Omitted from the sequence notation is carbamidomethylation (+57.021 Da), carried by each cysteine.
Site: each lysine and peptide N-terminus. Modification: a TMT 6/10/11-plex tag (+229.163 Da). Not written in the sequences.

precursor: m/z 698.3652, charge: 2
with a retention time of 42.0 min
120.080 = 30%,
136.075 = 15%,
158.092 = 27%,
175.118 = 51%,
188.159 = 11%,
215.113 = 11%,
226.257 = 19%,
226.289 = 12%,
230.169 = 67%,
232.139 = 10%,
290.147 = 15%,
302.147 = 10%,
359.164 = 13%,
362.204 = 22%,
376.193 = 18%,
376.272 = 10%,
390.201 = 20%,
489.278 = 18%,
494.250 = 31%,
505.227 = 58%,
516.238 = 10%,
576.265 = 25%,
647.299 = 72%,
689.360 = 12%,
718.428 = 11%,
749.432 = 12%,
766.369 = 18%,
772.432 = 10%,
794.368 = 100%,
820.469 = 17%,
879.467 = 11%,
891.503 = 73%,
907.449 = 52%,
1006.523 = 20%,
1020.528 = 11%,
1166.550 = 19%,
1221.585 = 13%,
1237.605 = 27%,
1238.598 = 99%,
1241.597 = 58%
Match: CDAAFIIGSGR
Chance of being right: 99%
Chemical formula: C57[13C]4H99N16[15N]O18S
Mass error: -1.5 ppm
Share of listed intensity explained: 69%
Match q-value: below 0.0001
Protein's organism: Homo sapiens
Identified fragments:
175.12 y1+
232.14 y2+
376.19 y4+
489.28 y5+
749.43 y7+
820.47 y8+
891.50 y9+
1006.52 y10+
390.20 b1+
505.23 b2+
576.27 b3+
647.30 b4+
794.37 b5+
907.45 b6+
1020.53 b7+
158.09 y1-NH3+
215.11 y2-NH3+
302.15 y3-NH3+
359.16 y4-NH3+
362.20 a1+
766.37 a5+
689.36 precursor-H2O++
290.15 int AAF
120.08 imm. F
230.17 tag ion

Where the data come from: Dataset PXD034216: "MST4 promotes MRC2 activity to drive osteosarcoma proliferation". The biological material was derived from Homo sapiens. Sample details: strain: SaOS-2; material: osteosarcoma cells; tmt mix: MST4 overexpression and empty vector control, three replicates each. Digestion enzyme: trypsin. MS/MS on Orbitrap Fusion, fragmentation by HCD.